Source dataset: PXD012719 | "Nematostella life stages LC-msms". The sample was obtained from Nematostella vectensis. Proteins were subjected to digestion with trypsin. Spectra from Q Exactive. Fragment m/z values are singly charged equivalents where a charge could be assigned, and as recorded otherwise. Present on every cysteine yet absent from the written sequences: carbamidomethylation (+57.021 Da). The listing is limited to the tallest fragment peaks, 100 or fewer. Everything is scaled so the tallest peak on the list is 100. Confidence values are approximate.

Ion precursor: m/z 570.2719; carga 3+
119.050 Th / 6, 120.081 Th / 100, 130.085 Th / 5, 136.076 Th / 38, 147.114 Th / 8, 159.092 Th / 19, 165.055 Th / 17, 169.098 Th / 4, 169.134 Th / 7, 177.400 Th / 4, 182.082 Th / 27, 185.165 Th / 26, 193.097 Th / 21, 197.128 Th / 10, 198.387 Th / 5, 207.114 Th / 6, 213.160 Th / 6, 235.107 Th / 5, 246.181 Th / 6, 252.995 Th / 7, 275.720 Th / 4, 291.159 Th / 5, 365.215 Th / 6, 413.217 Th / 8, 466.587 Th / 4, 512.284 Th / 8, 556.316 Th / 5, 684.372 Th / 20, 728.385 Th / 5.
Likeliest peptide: GYWEDNFIQYFVK
Estimated confidence: 0.90
Mods: none
Monoisotopic mass: 1707.7933 Da
Bond coverage: 5 of 12
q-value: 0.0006
Protein's organism: Nematostella vectensis
Measured neutral mass: 1707.794 Da
Peak annotations:
120.081 → imm. F
130.085 → y1-NH3
136.076 → imm. Y
147.114 → y1
159.092 → imm. W
193.097 → a2
197.128 → y3++
246.181 → y2
556.316 → y4
684.372 → y5